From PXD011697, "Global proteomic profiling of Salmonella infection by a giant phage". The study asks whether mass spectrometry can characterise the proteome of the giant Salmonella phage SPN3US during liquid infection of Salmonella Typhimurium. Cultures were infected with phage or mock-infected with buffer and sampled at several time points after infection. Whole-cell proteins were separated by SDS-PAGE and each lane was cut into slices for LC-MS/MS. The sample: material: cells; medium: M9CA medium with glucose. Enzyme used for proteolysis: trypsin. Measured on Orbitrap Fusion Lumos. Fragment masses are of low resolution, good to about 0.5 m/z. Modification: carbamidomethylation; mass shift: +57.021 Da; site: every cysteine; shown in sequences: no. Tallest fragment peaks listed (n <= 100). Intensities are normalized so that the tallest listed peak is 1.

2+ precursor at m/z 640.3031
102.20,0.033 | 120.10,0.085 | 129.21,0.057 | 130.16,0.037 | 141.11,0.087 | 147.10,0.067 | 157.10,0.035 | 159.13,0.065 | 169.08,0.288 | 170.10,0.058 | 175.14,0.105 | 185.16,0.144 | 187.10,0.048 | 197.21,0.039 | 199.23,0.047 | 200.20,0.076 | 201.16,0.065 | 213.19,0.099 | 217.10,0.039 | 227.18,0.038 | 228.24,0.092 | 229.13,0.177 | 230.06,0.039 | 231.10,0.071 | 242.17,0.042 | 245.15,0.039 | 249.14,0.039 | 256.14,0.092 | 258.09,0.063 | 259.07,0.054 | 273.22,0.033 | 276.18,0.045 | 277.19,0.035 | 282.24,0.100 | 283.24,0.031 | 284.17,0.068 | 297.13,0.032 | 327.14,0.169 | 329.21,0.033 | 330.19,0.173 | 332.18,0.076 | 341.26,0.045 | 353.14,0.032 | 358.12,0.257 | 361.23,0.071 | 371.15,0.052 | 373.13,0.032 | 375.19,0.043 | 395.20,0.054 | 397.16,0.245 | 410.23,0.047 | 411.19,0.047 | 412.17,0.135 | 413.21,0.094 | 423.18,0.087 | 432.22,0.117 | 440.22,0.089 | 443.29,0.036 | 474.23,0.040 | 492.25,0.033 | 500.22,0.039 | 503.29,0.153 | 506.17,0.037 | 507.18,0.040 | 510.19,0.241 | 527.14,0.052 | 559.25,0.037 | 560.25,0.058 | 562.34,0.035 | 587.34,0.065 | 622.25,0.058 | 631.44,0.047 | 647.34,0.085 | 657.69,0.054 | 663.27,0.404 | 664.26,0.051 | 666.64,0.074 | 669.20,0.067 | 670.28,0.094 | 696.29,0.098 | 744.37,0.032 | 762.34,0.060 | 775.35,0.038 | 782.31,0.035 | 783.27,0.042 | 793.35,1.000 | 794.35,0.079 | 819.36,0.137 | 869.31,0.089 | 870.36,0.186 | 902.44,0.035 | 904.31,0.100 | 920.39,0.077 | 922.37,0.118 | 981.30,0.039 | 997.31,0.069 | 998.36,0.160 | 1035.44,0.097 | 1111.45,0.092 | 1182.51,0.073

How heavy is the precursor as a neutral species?
Evaluating 2 × (m/z − 1.00728) gives 1278.592 Da.

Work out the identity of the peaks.
120.10 is imm. F | 147.10 is y1 | 159.13 is imm. W | 231.10 is a2 | 242.17 is b2-NH3 | 258.09 is y2-H2O | 276.18 is y2 | 330.19 is a3 | 358.12 is b3 | 397.16 is y6++ | 423.18 is y3 | 492.25 is y4-H2O | 510.19 is y4 | 696.29 is y5 | 775.35 is y6-H2O | 793.35 is y6 | 794.35 is y6 13C | 904.31 is y7-H2O | 922.37 is y7

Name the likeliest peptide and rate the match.
[Gln->pyro-Glu]-QFVEPWSFEK
Certainty: 0.99
Next best: none in contention

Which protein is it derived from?
Nucleotide pyrophosphohydrolase (SPN3US_0235, G5DEX8), residues 35 to 44.